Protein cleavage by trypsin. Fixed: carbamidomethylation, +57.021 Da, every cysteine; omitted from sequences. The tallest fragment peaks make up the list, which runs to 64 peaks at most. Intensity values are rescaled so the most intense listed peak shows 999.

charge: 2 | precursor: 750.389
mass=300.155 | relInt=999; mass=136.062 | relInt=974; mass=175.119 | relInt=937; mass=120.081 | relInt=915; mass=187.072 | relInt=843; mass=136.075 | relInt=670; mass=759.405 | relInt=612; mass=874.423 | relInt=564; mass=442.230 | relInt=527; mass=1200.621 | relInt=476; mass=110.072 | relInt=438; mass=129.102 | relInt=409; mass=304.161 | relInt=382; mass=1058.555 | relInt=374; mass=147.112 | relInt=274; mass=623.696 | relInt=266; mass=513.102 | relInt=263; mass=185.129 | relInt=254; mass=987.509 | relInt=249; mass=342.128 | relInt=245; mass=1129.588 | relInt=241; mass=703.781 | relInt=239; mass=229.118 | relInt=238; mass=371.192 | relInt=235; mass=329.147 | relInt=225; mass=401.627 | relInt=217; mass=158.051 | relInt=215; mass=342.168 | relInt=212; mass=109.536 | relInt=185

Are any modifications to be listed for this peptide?
No modifications to list.

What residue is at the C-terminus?
Arginine, written R.

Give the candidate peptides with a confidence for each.
1. DAIAAAIDVLNEER	confident

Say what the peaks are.
175.12 [y1]; 304.16 [y2]; 759.41 [y6]; 874.42 [y7]; 987.51 [y8]; 1058.56 [y9]; 1129.59 [y10]; 1200.62 [y11]; 187.07 [b2]; 300.16 [b3]; 371.19 [b4]; 442.23 [b5]; 185.13 [int AI]; 229.12 [int ID]